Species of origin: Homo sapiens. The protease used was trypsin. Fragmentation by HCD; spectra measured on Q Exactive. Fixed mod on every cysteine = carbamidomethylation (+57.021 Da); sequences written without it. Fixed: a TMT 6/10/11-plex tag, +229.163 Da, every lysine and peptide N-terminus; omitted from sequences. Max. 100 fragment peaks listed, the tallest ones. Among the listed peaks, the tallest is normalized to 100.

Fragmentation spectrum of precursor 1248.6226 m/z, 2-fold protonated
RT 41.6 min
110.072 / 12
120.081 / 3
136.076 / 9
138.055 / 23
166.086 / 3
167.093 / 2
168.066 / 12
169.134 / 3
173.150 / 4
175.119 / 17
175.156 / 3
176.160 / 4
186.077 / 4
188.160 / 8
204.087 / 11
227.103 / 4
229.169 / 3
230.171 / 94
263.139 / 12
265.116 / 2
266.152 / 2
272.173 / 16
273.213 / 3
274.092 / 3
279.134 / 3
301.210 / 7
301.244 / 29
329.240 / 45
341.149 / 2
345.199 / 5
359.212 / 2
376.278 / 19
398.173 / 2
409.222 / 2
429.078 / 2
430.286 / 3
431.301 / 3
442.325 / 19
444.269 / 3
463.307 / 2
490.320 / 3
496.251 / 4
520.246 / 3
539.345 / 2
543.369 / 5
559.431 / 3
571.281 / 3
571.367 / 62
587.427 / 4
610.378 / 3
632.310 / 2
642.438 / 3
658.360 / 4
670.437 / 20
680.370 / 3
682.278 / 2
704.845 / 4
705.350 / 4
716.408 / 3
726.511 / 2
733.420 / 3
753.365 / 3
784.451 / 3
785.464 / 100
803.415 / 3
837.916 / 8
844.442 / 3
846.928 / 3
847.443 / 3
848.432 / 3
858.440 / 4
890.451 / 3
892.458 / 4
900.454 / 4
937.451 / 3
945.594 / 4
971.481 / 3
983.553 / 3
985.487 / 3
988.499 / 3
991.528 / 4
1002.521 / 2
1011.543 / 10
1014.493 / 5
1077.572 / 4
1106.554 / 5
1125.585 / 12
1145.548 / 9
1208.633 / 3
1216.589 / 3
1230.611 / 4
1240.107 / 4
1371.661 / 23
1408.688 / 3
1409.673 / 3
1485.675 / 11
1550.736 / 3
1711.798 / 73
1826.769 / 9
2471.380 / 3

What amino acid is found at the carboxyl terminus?
It is arginine (R).

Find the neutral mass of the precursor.
Neutral mass = 2 × (m/z − 1.00728) = 2495.231 Da.

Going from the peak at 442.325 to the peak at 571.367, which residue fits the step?
Difference 129.042, in line with glutamate (E) (residue mass 129.043).

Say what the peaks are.
175.119 (y1), 409.222 (y3), 496.251 (y4), 680.370 (y6), 900.454 (y8), 971.481 (y9), 1145.548 (y11), 1371.661 (y13), 1485.675 (y14), 1711.798 (y16), 329.240 (b1), 442.325 (b2), 571.367 (b3), 670.437 (b4), 785.464 (b5), 1011.543 (b7), 1125.585 (b8), 301.244 (a1), 543.369 (a3), 642.438 (a4), 1240.107 (precursor-NH3(2+)), 227.103 (internal PE), 341.149 (internal PEN), 136.076 (imm. Y), 230.171 (whole tag)

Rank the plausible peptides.
VLEVDPENPESSAGYAISAYR
Certainty: 0.90